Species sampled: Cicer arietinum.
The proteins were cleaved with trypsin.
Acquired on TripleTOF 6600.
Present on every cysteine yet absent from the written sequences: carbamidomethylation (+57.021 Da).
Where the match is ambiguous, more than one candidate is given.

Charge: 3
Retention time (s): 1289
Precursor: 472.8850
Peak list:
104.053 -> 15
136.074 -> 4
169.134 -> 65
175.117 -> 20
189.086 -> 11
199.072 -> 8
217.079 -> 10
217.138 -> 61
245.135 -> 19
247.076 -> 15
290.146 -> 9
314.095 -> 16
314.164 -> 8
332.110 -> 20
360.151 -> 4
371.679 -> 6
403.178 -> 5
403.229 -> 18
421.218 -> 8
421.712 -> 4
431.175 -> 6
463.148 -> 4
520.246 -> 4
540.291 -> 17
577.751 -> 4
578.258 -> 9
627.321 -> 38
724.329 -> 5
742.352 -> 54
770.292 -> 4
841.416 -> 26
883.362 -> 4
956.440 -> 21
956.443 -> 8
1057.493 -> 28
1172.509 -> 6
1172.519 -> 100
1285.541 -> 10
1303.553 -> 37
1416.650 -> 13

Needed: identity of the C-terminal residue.
Arginine, symbol R.

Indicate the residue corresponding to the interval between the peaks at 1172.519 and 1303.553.
Between the peaks lies a gap of 131.034, matching methionine (M), for which the residue mass is 131.040.

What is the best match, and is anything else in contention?
LMDTDVDSHIDR, 99%

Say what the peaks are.
ion	m/z
y1	175.117
y2	290.146
y3	403.229
y4	540.291
y5	627.321
y5++	314.164
y6	742.352
y6++	371.679
y7	841.416
y7++	421.218
y8	956.443
y9	1057.493
y10	1172.519
y11	1303.553
b2	245.135
y6-H2O	724.329
y9-H2O++	520.246
y10-H2O++	577.751
y10-NH3++	578.258
y11-H2O	1285.541
a2	217.138
prec	1416.650
int. MD	247.076
int. DTD	332.110
int. DTDV	431.175
int. MDTD	463.148
immonium M	104.053

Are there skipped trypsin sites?
No missed cleavages.